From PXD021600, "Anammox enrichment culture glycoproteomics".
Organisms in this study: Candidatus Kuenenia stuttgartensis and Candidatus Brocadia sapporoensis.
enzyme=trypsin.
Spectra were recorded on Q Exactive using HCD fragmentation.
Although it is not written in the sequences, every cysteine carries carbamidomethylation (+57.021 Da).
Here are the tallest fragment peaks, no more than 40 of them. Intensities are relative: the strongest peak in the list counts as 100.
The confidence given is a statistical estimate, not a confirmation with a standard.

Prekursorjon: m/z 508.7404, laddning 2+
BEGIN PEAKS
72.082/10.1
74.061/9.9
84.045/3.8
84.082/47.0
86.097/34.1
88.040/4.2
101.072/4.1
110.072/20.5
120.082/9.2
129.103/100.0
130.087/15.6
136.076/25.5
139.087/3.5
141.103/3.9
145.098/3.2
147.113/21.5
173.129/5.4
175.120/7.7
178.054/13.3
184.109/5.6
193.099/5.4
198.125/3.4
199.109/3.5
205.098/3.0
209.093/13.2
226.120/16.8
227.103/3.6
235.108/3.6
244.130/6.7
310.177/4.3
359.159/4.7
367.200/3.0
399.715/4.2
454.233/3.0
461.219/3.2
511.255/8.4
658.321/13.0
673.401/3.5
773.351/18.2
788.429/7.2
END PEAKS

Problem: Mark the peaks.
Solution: 147.11 y1 +K, 310.18 y2 +Y, 367.20 y3 +G, 454.23 y4 +S, 511.26 y5 +G, 658.32 y6 +F, 773.35 y7 +D, 244.13 b2 +DK, 359.16 b3 +D, 129.10 y1-H2O, 130.09 y1-NH3, 226.12 b2-H2O, 227.10 b2-NH3, 88.04 a1, 84.08 imm. K-NH3, 120.08 imm. F, 136.08 imm. Y

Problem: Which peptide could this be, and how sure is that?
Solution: DKDFGSGYK
Chance of being right: 99%

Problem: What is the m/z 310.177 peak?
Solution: For m/z 310.177, the assignment is y2: the last 2 residues (YK), charge 1+.

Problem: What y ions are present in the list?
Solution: y1, y2, y3, y4, y5, y6 and y7.

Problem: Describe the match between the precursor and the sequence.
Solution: m/z (calc) = 508.7378; error = +5.1 ppm.

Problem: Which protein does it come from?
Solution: Exported protein (KsCSTR_37890, Q1Q637, Kuenenia stuttgartiensis), residues 240 to 248; number of other genes with the same peptide: 1.